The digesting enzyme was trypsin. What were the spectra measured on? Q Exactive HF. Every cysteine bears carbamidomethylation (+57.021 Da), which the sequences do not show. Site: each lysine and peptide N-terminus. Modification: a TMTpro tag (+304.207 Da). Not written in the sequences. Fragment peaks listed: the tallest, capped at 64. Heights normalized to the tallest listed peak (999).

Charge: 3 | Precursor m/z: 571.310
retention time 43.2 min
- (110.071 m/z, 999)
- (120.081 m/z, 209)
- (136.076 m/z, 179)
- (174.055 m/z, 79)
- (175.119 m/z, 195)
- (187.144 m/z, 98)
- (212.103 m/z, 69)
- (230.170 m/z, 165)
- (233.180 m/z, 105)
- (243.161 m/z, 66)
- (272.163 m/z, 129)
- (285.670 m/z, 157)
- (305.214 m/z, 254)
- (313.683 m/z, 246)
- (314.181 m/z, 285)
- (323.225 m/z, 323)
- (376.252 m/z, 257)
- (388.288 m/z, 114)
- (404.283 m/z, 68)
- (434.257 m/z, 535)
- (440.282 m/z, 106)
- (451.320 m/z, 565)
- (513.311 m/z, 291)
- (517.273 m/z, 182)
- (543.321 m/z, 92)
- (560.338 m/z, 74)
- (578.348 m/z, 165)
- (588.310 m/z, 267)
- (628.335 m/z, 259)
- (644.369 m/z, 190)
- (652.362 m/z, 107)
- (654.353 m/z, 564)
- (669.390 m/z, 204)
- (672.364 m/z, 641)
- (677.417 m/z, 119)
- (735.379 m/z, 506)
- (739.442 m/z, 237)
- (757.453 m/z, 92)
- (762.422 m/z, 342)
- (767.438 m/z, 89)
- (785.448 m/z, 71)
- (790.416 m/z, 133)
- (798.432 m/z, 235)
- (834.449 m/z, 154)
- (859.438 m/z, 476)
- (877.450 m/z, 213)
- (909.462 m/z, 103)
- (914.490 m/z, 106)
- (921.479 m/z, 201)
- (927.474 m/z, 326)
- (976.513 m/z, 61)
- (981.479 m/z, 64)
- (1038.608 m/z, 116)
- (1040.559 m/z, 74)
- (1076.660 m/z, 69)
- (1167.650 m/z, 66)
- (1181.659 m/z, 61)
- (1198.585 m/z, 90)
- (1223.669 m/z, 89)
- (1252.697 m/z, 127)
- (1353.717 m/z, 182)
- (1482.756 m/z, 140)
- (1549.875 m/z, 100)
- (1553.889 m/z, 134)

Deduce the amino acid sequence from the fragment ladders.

Precursor at m/z 571.310 and 3+, hence neutral mass 1710.908 Da.

y series, C-terminal end first, starting from the mass of water plus a proton (19.018):
y1 451.320: +432.302 = K(+304.21)
y(n) 669.390: +218.070 = possibly A + M(+15.99), or M + S
y(n) 798.432: +129.042 = E
y(n) 927.474: +129.042 = E
y(n) 1040.559: +113.085 = L/I
From the final y ion to the whole peptide (MH+): 671.36 = a gap (residues unknown)

b series (read from the N-terminus; start 1.007, a proton):
b1 434.257: +433.250 = E with the terminal +304.21
b3 672.364: +238.107 = possibly H + T
b4 785.448: +113.084 = L/I
b5 914.490: +129.042 = E
Remainder from the last b ion to MH+ minus water: 779.41 = a gap (residues unknown)

The steps fix E<238.107>LEE<218.070>K, where a mass stands for residues that they leave open. I and L are not distinguished.

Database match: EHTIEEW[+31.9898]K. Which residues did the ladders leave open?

- HT: calculated 238.107, observed 238.107
- W[+31.9898]: calculated 218.069, observed 218.070
The whole peptide comes to 1710.907 Da, against 1710.908 measured.

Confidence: 0.90
Interpreted peaks:
451.320  y1 +K
669.390  y2 +W[+31.9898]
798.432  y3 +E
927.474  y4 +E
1040.559  y5 +I
434.257  b1 +E
672.364  b3 +HT
785.448  b4 +I
914.490  b5 +E
652.362  y2-NH3
909.462  y4-H2O
654.353  b3-H2O
767.438  b4-H2O
543.321  a2
644.369  a3
757.453  a4
110.071  imm(H)
305.214  intact tag